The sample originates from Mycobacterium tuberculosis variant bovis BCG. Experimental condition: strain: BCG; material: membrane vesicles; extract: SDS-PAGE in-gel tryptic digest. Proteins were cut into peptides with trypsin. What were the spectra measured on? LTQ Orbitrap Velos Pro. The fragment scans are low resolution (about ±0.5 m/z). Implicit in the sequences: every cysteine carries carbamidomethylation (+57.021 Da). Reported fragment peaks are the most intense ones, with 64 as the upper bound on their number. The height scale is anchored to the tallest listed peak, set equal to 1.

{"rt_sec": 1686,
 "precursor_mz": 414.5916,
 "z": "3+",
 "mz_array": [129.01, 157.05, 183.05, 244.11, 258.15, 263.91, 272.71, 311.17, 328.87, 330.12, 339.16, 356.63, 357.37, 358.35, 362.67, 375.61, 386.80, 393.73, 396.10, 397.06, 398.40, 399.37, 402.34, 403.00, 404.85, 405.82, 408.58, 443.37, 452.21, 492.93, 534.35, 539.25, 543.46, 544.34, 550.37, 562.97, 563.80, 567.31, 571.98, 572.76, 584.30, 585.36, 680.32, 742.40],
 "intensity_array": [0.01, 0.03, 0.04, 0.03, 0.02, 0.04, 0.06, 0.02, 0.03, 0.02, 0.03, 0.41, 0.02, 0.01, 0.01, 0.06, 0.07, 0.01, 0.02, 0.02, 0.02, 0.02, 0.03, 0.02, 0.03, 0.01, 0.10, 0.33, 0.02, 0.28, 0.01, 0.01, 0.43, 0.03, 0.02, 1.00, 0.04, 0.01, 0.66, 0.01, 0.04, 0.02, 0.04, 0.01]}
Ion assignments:
y4^2: 272.71
y6^2 +ID: 386.80
y7^2 +I: 443.37
y8^2 +V: 492.93
y9^2 +T: 543.46
y10^2 +G: 571.98
b2 +VG: 157.05
b3 +T: 258.15
y10-H2O^2: 562.97
b4-H2O: 339.16
b8-H2O^2: 404.85
precursor-H2O^3: 408.58
Interpretation: VGTVIIDQLRK
How sure: 99%
Elemental formula: C55H100N16O16 | Intensity explained: 73% | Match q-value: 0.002 | Observed mass: 1240.753 Da | Residues the ladder does not order: I6-D7, Q8-K11